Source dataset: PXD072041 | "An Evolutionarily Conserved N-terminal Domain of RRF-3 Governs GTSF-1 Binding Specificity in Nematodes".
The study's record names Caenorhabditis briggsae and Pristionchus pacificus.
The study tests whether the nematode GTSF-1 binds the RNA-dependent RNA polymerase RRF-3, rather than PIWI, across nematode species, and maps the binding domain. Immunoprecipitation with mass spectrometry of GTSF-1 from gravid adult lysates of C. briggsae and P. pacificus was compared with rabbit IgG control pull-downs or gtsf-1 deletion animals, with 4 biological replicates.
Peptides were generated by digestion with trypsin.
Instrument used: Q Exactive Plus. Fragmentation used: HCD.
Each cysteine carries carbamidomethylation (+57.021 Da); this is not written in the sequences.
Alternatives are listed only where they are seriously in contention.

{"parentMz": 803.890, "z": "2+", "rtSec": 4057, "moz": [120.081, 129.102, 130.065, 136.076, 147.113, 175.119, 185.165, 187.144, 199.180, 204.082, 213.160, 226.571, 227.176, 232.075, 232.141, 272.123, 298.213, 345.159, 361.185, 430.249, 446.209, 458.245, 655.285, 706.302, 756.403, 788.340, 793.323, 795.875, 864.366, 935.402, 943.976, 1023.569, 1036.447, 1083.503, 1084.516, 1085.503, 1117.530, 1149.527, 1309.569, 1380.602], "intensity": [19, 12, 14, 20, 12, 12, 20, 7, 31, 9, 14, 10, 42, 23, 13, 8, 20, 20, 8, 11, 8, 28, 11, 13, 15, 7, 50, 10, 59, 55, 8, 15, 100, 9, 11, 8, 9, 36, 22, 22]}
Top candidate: LLACLTAASNCAEGR
Match confidence: very strong
PTMs: only the fixed ones; Elemental formula: C64H111N21O23S2; Theoretical neutral mass: 1605.7603 Da; Cleavages seen: 11 of 14; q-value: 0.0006; Protein match: vesicle-fusing ATPase (WBGene00202874, A0A2A6B7E7); Organism: Pristionchus pacificus; Order taken from the database: N10-A12
Explained peaks: {"175.119": "y1", "199.180": "a2", "204.082": "int. AC-CO", "227.176": "b2", "232.075": "int. AC", "232.141": "y2", "298.213": "b3", "345.159": "int. LAC", "361.185": "y3", "430.249": "a4", "446.209": "int. ACLT", "458.245": "b4", "655.285": "y12(2+)", "706.302": "y6", "793.323": "y7", "864.366": "y8", "935.402": "y9", "1036.447": "y10", "1149.527": "y11", "1309.569": "y12", "1380.602": "y13"}